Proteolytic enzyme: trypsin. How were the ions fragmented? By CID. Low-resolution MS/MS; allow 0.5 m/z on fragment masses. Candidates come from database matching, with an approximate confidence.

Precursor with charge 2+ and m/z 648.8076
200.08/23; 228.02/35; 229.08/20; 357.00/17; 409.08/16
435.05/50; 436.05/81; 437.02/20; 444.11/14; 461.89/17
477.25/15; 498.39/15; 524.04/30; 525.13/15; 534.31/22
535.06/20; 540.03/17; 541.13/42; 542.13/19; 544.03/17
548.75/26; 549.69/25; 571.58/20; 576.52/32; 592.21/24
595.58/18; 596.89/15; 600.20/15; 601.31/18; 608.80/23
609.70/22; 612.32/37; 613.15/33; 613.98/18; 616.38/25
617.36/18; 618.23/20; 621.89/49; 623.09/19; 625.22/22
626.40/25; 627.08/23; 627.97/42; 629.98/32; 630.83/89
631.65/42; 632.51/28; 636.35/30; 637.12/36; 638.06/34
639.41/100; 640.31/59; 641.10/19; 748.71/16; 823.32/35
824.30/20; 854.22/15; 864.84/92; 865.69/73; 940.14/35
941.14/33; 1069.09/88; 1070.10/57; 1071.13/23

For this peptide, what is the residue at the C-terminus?
Residue: arginine (R).

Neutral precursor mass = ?
1295.601 Da, calculated as (m/z − 1.00728) × 2.

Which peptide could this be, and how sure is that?
NIESSELDFSR [0.99]

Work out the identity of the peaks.
200.08 (a2) | 228.02 (b2) | 357.00 (b3) | 409.08 (y3) | 444.11 (b4) | 524.04 (y4) | 637.12 (y5) | 639.41 (precursor-H2O^2) | 940.14 (y8) | 1069.09 (y9) | 1070.10 (y9 isotope)

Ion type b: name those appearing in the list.
b2, b3 and b4.

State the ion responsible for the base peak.
Identity of m/z 639.41: precursor-H2O^2 - the whole peptide after loss of water.

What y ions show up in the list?
y3, y4, y5, y8 and y9.